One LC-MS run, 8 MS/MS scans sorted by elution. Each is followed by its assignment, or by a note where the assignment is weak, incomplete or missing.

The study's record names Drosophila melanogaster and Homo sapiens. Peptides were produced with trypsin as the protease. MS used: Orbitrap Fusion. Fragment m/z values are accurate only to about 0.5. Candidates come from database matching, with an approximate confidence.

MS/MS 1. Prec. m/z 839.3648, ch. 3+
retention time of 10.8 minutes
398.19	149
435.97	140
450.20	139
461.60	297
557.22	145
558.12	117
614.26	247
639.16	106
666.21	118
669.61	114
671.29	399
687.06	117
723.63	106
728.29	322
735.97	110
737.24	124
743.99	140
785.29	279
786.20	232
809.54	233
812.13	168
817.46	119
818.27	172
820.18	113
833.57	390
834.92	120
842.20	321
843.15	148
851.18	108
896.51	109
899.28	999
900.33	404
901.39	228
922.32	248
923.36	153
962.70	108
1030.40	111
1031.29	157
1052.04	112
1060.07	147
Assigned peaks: [(398.19, "b4"), (450.20, "y13^2"), (461.60, "b12^2"), (557.22, "y7"), (614.26, "y8"), (666.21, "b8"), (671.29, "y9"), (687.06, "b16^2"), (728.29, "y10"), (737.24, "b9"), (743.99, "b17^2"), (785.29, "y11"), (809.54, "b18^2"), (842.20, "y12"), (843.15, "y12+i"), (899.28, "y13"), (900.33, "y13+i"), (922.32, "b12"), (1030.40, "y14"), (1060.07, "y27^2")]
Likeliest peptide: SGPRPGGGAGGAM[Oxidation]N[Deamidated]STNMGGGGGGGGGGGPR, low, 45%; else SGPRPGGGAGGAM[Oxidation]NSTN[Deamidated]MGGGGGGGGGGGPR, very low, 25%; else SGPRPGGGAGGAMN[Deamidated]STNM[Oxidation]GGGGGGGGGGGPR, very low, 10%; else other, very low, 20%
The site of the modification is ambiguous.
Observed mass: 2515.073 Da

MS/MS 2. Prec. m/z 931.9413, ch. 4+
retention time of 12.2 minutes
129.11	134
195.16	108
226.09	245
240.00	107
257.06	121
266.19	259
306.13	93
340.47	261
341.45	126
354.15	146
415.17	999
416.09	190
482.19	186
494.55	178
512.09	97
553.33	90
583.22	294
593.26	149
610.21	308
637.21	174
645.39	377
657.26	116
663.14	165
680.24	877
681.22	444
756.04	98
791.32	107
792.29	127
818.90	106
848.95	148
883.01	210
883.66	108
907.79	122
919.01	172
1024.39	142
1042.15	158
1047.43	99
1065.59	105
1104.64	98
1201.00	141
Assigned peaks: [(129.11, "y1-H2O"), (415.17, "y4"), (416.09, "y4+i"), (583.22, "y6"), (645.39, "y12^2"), (680.24, "y7"), (681.22, "y7+i"), (791.32, "y8-NH3"), (919.01, "y26^3"), (1024.39, "b11-H2O"), (1042.15, "b11"), (1047.43, "y10-NH3 or y30^3")]
Likeliest peptide: NNN[Deamidated]GPSNTNGAVANNNNKPQSAQQPQQQQPPAPGNK, very low, 15%; else NNNGPSNTN[Deamidated]GAVANNNNKPQSAQQPQQQQPPAPGNK, very low, 15%; else N[Deamidated]NNGPSNTNGAVANNNNKPQSAQQPQQQQPPAPGNK, very low, 5%; else other, medium, 65%
Observed mass: 3723.736 Da

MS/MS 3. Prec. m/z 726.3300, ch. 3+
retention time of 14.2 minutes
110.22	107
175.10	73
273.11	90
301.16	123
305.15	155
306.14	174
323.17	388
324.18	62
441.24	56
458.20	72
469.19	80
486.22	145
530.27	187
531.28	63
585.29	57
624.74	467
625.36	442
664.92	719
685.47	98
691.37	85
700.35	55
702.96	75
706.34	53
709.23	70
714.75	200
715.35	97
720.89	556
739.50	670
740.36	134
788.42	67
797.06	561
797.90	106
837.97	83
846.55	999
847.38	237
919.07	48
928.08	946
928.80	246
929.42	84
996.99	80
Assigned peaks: [(110.22, "imm. H"), (175.10, "y1"), (305.15, "b3-H2O"), (306.14, "b3-NH3"), (323.17, "b3"), (458.20, "a4"), (469.19, "b4-NH3"), (486.22, "b4"), (530.27, "y4"), (531.28, "y4+i"), (585.29, "b5"), (624.74, "y10^2 or b12^2"), (664.92, "y17^3"), (700.35, "b6"), (739.50, "y13^2"), (797.06, "y14^2"), (846.55, "y15^2"), (919.07, "y16-H2O^2"), (928.08, "y16^2"), (929.42, "b9")]
Likeliest peptide: ANHYVN[Deamidated]GGDFGNREDQINR, fairly high, 90%
Share of listed intensity explained: 67%
Observed mass: 2175.968 Da
Stretches of unproven order: A1-N2, G7-D9, F10-D15, Q16-N18

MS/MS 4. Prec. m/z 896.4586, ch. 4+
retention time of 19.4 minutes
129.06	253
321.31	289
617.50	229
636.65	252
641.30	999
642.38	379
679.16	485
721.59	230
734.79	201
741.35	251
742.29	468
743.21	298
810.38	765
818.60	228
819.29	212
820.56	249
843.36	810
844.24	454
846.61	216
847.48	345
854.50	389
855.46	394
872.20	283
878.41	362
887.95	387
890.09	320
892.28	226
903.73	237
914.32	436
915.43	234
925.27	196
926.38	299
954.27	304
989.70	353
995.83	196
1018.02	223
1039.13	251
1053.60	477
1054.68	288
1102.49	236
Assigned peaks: [(321.31, "y5^2"), (617.50, "b19^3"), (636.65, "b20^3"), (641.30, "y5"), (679.16, "b22^3"), (741.35, "b7"), (742.29, "y6"), (819.29, "b16^2"), (843.36, "y7"), (844.24, "y7+i"), (854.50, "b17^2"), (855.46, "b8"), (890.09, "b18^2"), (914.32, "y8"), (915.43, "y8+i"), (925.27, "b19^2"), (954.27, "b20^2"), (989.70, "b21^2"), (1018.02, "b22^2"), (1053.60, "b23^2"), (1102.49, "y10")]
Likeliest peptide: IKGLTEVNDDKPSPAAAAAGAGATGSESTATTPQLQR picked at isotope +1, fairly high, 90%
Share of listed intensity explained: 58%
Observed mass: 3581.805 Da (M+1 peak)
Stretches of unproven order: I1-V7, D9-A16, T24-E27, S28-T29, P33-R37

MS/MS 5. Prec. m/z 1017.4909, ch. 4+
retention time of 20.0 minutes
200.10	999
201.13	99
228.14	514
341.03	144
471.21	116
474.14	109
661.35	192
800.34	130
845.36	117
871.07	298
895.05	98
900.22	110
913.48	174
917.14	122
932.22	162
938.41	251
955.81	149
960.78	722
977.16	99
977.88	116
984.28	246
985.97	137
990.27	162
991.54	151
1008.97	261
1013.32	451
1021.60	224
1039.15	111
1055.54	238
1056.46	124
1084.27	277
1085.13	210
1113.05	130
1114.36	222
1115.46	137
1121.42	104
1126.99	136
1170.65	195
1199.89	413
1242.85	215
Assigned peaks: [(200.10, "a2"), (228.14, "b2"), (341.03, "b3"), (661.35, "y10^2"), (800.34, "y6"), (871.07, "y20^3"), (938.41, "y22^3"), (984.28, "b17^2"), (985.97, "y15^2"), (1021.60, "y24^3"), (1055.54, "y25^3"), (1114.36, "y17^2"), (1126.99, "y27^3"), (1199.89, "y29^3"), (1242.85, "y30^3")]
Likeliest peptide: NIIESMQSTHISDFVHQQQQQHQHQQQLQQQQR picked at isotope +1, medium, 80%; else NIIESMQSTHISDFVHQQ[Deamidated]QQQHQHQQQLQQQQR, very low, 5%; else other, very low, 15%
The 1 Da shift has two readings: isotope or deamidation.
Observed mass: 4065.934 Da (M+1 peak)

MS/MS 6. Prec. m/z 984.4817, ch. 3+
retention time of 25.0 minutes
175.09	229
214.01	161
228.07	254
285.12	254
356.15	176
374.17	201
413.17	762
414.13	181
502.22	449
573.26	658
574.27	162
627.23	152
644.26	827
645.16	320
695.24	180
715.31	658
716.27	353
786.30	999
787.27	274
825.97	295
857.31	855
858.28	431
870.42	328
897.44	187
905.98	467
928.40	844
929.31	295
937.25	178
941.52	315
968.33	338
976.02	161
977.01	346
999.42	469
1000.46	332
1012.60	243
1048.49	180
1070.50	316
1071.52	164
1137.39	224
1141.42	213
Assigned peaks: [(175.09, "y1"), (228.07, "b2"), (285.12, "b3"), (356.15, "y3-H2O"), (374.17, "y3"), (413.17, "b4"), (414.13, "b4+i"), (502.22, "y4"), (573.26, "y5"), (574.27, "y5+i"), (627.23, "y6-NH3"), (644.26, "y6"), (645.16, "y6+i"), (695.24, "b7"), (715.31, "y7"), (716.27, "y7+i"), (786.30, "y8"), (787.27, "y8+i"), (825.97, "b18-H2O^2"), (857.31, "y9"), (858.28, "y9+i"), (870.42, "b19^2"), (905.98, "b20^2"), (928.40, "y10"), (929.31, "y10+i"), (937.25, "b9"), (941.52, "b21^2"), (977.01, "b22^2"), (999.42, "y11"), (1000.46, "y11+i"), (1012.60, "b23^2"), (1048.49, "b24^2"), (1070.50, "y12"), (1071.52, "y12+i"), (1137.39, "b11"), (1141.42, "y13")]
Likeliest peptide: VQGQPGQNQSLN[Deamidated]GSGGSAAAAAAAAAAAAQQAR, medium, 80%; else VQGQPGQN[Deamidated]QSLNGSGGSAAAAAAAAAAAAQQAR, very low, 5%; else other, very low, 15%
Observed mass: 2950.423 Da

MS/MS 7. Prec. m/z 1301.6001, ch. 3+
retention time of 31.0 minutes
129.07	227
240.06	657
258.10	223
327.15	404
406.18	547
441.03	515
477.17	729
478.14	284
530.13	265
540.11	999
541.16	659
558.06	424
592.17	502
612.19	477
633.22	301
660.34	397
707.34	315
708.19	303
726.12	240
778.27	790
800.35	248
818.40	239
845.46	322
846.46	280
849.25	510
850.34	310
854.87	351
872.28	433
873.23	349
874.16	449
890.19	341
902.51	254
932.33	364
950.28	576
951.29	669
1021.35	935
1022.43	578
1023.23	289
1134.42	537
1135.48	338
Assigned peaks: [(129.07, "y1-H2O"), (258.10, "b2"), (406.18, "y3"), (441.03, "b4-H2O"), (477.17, "y4"), (478.14, "y4+i"), (530.13, "a5"), (540.11, "b5-H2O"), (558.06, "b5"), (592.17, "y5"), (612.19, "b6-NH3"), (707.34, "y6"), (726.12, "b7-NH3"), (778.27, "y7"), (849.25, "y8"), (850.34, "y8+i"), (872.28, "b8-H2O"), (890.19, "b8"), (950.28, "y9"), (1021.35, "y10"), (1022.43, "y10+i"), (1134.42, "y11"), (1135.48, "y11+i")]
Likeliest peptide: EQSNVANFPGHTGPISAISFSEN[Deamidated]GYYLATAADDAC[Carbamidomethyl]VK, medium, 70%; else other, very low, 30%
Observed mass: 3901.778 Da

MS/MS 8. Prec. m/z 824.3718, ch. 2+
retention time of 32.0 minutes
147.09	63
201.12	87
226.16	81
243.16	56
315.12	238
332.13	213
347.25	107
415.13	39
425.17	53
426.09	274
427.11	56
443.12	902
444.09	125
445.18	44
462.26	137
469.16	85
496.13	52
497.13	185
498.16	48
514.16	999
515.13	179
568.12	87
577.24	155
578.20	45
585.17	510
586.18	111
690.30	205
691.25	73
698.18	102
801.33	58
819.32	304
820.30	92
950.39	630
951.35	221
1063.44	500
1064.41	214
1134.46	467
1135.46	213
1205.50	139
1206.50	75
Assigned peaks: [(147.09, "y1"), (201.12, "b2"), (243.16, "y2-NH3"), (315.12, "b3"), (347.25, "y3"), (415.13, "a4"), (425.17, "b4-H2O"), (426.09, "b4-NH3"), (427.11, "b4-NH3+i"), (443.12, "b4"), (444.09, "b4+i"), (462.26, "y4"), (496.13, "b5-H2O"), (497.13, "b5-NH3"), (498.16, "b5-NH3+i"), (514.16, "b5"), (515.13, "b5+i"), (568.12, "b6-NH3"), (577.24, "y5"), (578.20, "y5+i"), (585.17, "b6"), (586.18, "b6+i"), (690.30, "y6"), (691.25, "y6+i"), (698.18, "b7"), (819.32, "y7"), (820.30, "y7+i"), (950.39, "y8"), (951.35, "y8+i"), (1063.44, "y9"), (1064.41, "y9+i"), (1134.46, "y10"), (1135.46, "y10+i"), (1205.50, "y11"), (1206.50, "y11+i")]
Likeliest peptide: C[Pyro-carbamidomethyl]GNQAALMELDDSLK, medium, 75%; else other, very low, 25%
Observed mass: 1646.729 Da